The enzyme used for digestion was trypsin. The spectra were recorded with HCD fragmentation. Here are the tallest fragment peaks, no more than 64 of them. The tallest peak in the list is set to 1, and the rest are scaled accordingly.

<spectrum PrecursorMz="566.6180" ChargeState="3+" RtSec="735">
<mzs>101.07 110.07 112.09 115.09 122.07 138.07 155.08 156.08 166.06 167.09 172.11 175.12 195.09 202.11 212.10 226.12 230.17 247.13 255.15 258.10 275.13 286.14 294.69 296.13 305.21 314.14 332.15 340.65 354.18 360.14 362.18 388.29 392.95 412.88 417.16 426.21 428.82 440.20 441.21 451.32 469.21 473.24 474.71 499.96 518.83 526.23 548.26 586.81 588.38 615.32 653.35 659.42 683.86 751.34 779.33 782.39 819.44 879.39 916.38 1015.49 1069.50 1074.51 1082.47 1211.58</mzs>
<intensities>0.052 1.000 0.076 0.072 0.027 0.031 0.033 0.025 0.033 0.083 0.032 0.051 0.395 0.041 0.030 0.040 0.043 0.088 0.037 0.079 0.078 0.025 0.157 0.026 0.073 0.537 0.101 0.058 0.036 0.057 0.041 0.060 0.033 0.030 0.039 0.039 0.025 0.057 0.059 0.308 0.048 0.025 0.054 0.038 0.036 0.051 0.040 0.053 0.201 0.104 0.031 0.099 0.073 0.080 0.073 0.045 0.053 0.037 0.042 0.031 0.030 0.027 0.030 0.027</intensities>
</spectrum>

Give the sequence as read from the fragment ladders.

Converting the precursor at m/z 566.6180 (3+) to neutral mass gives 1696.832 Da.

y ladder, read from the C-terminal end, beginning with water plus a proton (19.018):
y1 451.32: +432.30 = K(+304.21)
y2 588.38: +137.06 = H
y3 659.42: +71.04 = A
y4 819.44: +160.02 = C(+57.02)
MH+ - last y ion: 878.40 = a gap of unknown composition

b ladder, starting at 1.007 for a proton, read from the N-terminus:
b2 195.09: +194.08 = maybe G + H; order not shown
b3 332.15: +137.06 = H
b4 469.21: +137.06 = H
b5 526.23: +57.02 = G
b 751.34: +225.11 = maybe P + Q; order not shown
b 879.39: +128.05 = Q

Putting the steps together: <194.08>HHG<225.11>QC(cam)AHK(tmtpro). This is not a full sequence.

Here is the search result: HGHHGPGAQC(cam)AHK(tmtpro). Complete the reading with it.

- HG: calculated 194.080, observed 194.08
- PGA: calculated 225.111, observed 225.11
Calculated mass 1696.829 Da; observed 1696.832 Da.

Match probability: 99%
Fragment matches: 451.32 is y1 | 588.38 is y2 | 294.69 is y2^2+ | 659.42 is y3 | 819.44 is y4 | 586.81 is y8^2+ | 615.32 is y9^2+ | 683.86 is y10^2+ | 195.09 is b2 | 332.15 is b3 | 469.21 is b4 | 526.23 is b5 | 340.65 is b7^2+ | 751.34 is b8 | 879.39 is b9 | 440.20 is b9^2+ | 314.14 is b3-H2O | 167.09 is a2 | 441.21 is a4 | 155.08 is internal GP | 212.10 is internal GPG | 226.12 is internal PGA | 247.13 is internal HH-CO | 275.13 is internal HH | 354.18 is internal PGAQ | 101.07 is imm. Q | 110.07 is imm. H | 305.21 is intact tag